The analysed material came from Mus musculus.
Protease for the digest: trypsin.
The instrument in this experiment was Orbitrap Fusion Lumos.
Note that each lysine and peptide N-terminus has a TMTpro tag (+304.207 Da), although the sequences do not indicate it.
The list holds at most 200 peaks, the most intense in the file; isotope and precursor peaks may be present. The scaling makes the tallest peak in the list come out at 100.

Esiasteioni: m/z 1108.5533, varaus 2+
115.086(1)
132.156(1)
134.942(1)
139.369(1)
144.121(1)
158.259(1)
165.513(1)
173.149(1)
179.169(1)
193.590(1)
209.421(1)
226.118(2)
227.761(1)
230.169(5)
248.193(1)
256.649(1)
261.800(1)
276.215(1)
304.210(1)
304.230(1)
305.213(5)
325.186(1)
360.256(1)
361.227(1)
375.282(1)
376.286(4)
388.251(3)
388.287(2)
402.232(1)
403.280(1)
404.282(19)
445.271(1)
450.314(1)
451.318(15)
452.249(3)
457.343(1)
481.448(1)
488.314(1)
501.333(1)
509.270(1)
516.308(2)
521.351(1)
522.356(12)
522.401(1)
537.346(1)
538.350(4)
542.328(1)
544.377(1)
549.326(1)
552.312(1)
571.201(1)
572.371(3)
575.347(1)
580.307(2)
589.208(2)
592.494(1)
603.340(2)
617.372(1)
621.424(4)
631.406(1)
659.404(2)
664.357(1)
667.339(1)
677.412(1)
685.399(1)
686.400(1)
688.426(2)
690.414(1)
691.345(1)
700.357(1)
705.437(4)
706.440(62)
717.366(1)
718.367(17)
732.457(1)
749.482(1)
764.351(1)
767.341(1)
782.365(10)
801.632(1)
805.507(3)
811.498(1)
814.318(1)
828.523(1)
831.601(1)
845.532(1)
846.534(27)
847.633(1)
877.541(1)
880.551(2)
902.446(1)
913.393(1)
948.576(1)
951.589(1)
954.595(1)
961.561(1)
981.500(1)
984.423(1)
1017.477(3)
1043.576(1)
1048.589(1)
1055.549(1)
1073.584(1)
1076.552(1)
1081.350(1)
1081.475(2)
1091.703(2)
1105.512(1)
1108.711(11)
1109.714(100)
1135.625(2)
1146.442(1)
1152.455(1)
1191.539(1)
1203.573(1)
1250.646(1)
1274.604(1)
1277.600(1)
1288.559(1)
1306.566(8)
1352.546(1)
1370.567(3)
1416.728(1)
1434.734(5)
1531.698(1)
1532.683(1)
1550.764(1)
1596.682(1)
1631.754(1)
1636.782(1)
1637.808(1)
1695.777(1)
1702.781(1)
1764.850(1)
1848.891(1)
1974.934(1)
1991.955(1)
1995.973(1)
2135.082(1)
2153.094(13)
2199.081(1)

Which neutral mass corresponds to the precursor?
Multiplying (m/z − 1.00728) by 2 gives a neutral mass of 2215.092 Da.

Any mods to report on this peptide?
Yes, it bears oxidation on M1.

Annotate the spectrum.
whole tag = 305.213, int PQV = 325.186, b_2-CH4SO = 445.271, y_1 = 451.318, b_1 = 452.249, b_2 = 509.270, b_3-CH4SO = 516.308, y_2 = 522.356, a_3 = 552.312, b_3 = 580.307, int PSDSSD = 589.208, b_4-CH4SO = 603.340, y_3 = 621.424, b_4 = 667.339, b_5-CH4SO = 718.367, y_4-NH3 = 732.457, y_4 = 749.482, b_5-H2O = 764.351, b_5 = 782.365, y_5 = 846.534, b_7-CH4SO = 902.446, y_6 = 961.561, b_8-CH4SO = 1017.477, y_7 = 1048.589, parent-CH4SO^2 = 1076.552, b_8 = 1081.475, y_8 = 1135.625, b_10-CH4SO = 1191.539, y_9 = 1250.646, b_11-CH4SO = 1306.566, b_11-H2O = 1352.546, b_11 = 1370.567, y_11-H2O = 1416.728, y_11 = 1434.734, y_13 = 1636.782, y_15 = 1764.850

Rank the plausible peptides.
M(+15.99)GASDPSDSSDPQVAK, 99%

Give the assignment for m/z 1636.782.
Assignment for m/z 1636.782: y_13, i.e. the last 13 residues (SDPSDSSDPQVAK), charge 1+.

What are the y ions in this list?
y1, y2, y3, y4, y5, y6, y7, y8, y9, y11, y13 and y15.

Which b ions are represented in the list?
b1, b2, b3, b4, b5, b8 and b11.

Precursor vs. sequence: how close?
The error is -0.1 ppm relative to the theoretical m/z of 1108.5535.